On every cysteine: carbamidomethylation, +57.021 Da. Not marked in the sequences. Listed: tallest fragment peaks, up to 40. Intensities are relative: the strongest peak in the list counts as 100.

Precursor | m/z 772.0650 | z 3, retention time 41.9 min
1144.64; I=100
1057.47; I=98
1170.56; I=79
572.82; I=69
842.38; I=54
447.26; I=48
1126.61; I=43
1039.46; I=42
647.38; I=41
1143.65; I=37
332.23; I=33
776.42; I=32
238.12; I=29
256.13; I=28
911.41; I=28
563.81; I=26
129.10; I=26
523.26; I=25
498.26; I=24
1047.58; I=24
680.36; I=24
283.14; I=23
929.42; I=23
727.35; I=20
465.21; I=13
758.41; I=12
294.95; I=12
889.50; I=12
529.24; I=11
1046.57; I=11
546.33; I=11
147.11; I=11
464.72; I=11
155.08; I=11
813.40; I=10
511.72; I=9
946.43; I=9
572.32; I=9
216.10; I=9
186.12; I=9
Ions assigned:
147.11 y1 +K
332.23 y3 +GK
447.26 y4 +N[Deamidated]
546.33 y5 +V
647.38 y6 +T
776.42 y7 +E
889.50 y8 +L
1047.58 y10 +GT
1144.64 y11 +P
572.82 y11(2+)
523.26 b5
727.35 b7 +GF
842.38 b8 +D
929.42 b9 +S
465.21 b9(2+)
1057.47 b10 +Q
529.24 b10(2+)
1170.56 b11 +L
129.10 y1-18
758.41 y7-18
1126.61 y11-18
563.81 y11-18(2+)
911.41 b9-18
1039.46 b10-18
155.08 internal PG
186.12 internal GK
216.10 internal SQ
238.12 internal PGT-18
256.13 internal PGT
498.26 internal PGTLE
Proposed peptides:
- SGLQHGFDSQLPGTLETVN[Deamidated]GKK (prob. 99%)
Calculated monoisotopic mass: 2313.1601 Da | Precursor error: +5.6 ppm | Intensity explained: 86%

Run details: This one is from Homo sapiens. Proteins were digested with trypsin. Fragmentation by HCD.